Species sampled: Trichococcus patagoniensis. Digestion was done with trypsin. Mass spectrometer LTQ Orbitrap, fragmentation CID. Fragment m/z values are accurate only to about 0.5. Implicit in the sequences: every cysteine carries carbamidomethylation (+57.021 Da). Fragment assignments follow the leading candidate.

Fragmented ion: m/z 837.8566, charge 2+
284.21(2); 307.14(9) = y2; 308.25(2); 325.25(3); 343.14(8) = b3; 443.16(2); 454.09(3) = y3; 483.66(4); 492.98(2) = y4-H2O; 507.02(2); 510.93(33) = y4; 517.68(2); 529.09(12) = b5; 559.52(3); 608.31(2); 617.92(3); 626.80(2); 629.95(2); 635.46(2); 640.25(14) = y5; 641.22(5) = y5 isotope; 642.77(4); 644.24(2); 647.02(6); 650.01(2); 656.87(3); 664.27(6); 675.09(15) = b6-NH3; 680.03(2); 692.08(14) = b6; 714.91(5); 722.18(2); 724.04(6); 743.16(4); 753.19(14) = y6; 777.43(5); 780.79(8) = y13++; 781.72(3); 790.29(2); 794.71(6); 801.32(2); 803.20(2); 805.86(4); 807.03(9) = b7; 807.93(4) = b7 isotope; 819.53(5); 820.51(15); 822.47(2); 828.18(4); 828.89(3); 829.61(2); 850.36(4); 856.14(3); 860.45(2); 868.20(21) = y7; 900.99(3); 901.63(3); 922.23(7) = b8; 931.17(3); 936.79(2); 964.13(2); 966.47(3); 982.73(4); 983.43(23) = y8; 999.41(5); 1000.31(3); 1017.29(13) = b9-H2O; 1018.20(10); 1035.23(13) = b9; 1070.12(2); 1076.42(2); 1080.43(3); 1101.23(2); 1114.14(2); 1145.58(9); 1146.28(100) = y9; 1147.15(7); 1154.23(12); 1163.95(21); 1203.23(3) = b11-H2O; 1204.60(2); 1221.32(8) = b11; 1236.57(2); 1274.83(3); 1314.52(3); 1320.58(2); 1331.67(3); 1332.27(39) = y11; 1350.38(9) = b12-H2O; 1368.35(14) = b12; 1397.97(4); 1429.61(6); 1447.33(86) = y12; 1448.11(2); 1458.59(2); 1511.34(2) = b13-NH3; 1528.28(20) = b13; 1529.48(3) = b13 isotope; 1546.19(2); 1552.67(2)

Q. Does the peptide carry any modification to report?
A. The answer is no.

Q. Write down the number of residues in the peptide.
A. 14 residues long.

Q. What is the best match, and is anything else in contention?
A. NLDGEYDDLEGFCK
Estimated probability: 99%

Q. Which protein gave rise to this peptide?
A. site-specific DNA-methyltransferase (adenine-specific) (C8U37_10867, A0A2T5IL33), residues 426 to 439.